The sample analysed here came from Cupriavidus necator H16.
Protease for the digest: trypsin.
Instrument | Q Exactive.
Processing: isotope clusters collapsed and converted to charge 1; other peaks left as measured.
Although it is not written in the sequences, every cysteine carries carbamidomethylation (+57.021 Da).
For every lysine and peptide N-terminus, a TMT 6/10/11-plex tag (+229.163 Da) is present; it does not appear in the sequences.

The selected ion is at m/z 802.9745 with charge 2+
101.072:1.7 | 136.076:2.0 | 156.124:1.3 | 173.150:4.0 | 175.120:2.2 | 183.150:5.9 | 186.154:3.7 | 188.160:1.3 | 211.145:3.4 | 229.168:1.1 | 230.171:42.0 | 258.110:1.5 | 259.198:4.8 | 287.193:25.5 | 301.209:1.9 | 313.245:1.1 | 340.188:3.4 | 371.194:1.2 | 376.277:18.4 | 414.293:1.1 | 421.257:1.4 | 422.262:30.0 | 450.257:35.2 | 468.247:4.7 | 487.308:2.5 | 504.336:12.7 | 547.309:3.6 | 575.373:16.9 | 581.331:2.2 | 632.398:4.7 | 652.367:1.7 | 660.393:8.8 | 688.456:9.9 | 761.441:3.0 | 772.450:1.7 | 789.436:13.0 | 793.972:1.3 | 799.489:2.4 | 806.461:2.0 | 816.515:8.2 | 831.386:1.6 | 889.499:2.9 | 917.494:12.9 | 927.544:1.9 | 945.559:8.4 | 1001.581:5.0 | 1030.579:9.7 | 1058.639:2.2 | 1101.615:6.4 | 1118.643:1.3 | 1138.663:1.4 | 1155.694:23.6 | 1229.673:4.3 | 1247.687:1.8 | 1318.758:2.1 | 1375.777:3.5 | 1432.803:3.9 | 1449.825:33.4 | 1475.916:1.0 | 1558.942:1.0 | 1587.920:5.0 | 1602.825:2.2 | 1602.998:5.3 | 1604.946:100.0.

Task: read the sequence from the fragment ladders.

A neutral mass of 1603.934 Da follows from the precursor at m/z 802.9745 with charge 2+.

From a start of water plus a proton (19.018), the y ions read from the C-terminal end:
y1 376.277: +357.259 = K(+229.16)
y2 504.336: +128.059 = Q
y3 575.373: +71.037 = A
y4 688.456: +113.083 = L/I
y5 816.515: +128.059 = Q
y6 945.559: +129.044 = E
y7 1058.639: +113.080 = L/I
y8 1155.694: +97.055 = P
y9 1318.758: +163.064 = Y
How far from the last y ion to MH+? 286.18 = G with the terminal +229.16

b series from the N-terminal end, starting value H+ (1.007):
b1 287.193: +286.186 = G with the terminal +229.16
b2 450.257: +163.064 = Y
b3 547.309: +97.052 = P
b4 660.393: +113.084 = L/I
b5 789.436: +129.043 = E
b6 917.494: +128.058 = Q
b7 1030.579: +113.085 = L/I
b8 1101.615: +71.036 = A
b9 1229.673: +128.058 = Q
Taking water and the last b ion from MH+ leaves 357.26 = K(+229.16)

The spectrum matches GYPIEQLAQK, whose calculated mass is 1603.934 Da. Caveat: nothing in these steps tells L from I.

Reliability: 99%
Interpreted peaks:
101.072,Imm-Q
136.076,Imm-Y
183.150,internal-PI-CO
211.145,internal-PI
230.171,tag ion
258.110,internal-EQ
259.198,a1
287.193,b1
340.188,internal-PIE
371.194,internal-IEQ
376.277,y1
422.262,a2
450.257,b2
468.247,internal-PIEQ
487.308,y2-NH3
504.336,y2
547.309,b3
575.373,y3
581.331,internal-PIEQL
632.398,a4
652.367,internal-PIEQLA
660.393,b4
688.456,y4
761.441,a5
789.436,b5
793.972,prec-H2O²⁺
799.489,y5-NH3
816.515,y5
889.499,a6
917.494,b6
927.544,y6-H2O
945.559,y6
1030.579,b7
1058.639,y7
1101.615,b8
1138.663,y8-NH3
1155.694,y8
1229.673,b9
1318.758,y9
1604.946,prec